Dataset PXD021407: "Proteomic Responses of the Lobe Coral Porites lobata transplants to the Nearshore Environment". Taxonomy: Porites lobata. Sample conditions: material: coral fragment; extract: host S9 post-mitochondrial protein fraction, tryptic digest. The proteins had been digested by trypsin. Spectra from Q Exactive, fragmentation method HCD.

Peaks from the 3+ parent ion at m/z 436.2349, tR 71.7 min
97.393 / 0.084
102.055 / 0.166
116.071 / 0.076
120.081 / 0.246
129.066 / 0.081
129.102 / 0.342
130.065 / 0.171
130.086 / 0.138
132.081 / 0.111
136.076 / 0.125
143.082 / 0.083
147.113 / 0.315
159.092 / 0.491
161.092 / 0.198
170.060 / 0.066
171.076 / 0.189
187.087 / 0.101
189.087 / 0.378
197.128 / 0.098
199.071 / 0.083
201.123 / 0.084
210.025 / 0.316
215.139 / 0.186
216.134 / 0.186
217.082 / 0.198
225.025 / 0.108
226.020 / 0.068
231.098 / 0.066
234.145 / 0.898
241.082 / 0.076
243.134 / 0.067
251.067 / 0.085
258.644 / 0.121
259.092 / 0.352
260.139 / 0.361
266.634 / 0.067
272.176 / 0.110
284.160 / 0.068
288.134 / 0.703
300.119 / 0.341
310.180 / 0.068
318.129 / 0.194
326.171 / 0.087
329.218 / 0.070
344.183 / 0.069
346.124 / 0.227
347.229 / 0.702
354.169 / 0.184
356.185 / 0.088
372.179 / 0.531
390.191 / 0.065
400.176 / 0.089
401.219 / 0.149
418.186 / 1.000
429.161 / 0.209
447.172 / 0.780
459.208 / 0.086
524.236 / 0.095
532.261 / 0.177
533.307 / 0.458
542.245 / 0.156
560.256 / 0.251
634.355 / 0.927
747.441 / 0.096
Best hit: TSEEIITWLSK
Estimated confidence: 0.99
Next best: -
Modifications: none
Formula: C59H95N13O20
Calculated mass: 1305.6816 Da
Precursor mass error: +0.9 ppm
Protein match: Protein disulfide-isomerase (PLOB_00012322, A0ABN8QYD3)
Taxon: Porites lobata
Order not fixed by the main ion series: T1-S2
Annotation: imm. E at 102.055 | y(1)-H2O at 129.102 | y(1)-NH3 at 130.086 | y(1) at 147.113 | imm. W at 159.092 | a(2) at 161.092 | b(2)-H2O at 171.076 | b(2) at 189.087 | internal-IT-H2O at 197.128 | internal-SE-H2O at 199.071 | internal-LS at 201.123 | internal-IT at 215.139 | y(2)-H2O at 216.134 | internal-SE at 217.082 | internal-EE-CO at 231.098 | y(2) at 234.145 | internal-EE-H2O at 241.082 | internal-EI at 243.134 | y(4)-NH3 2+ at 258.644 | internal-EE at 259.092 | internal-TW-CO at 260.139 | internal-TW at 288.134 | b(3)-H2O at 300.119 | b(3) at 318.129 | y(3)-H2O at 329.218 | internal-SEE at 346.124 | y(3) at 347.229 | internal-EEI-H2O at 354.169 | internal-EEI at 372.179 | internal-ITW at 401.219 | b(4)-H2O at 429.161 | b(4) at 447.172 | internal-SEEI at 459.208 | a(5) at 532.261 | y(4) at 533.307 | b(5)-H2O at 542.245 | b(5) at 560.256 | y(5) at 634.355 | y(6) at 747.441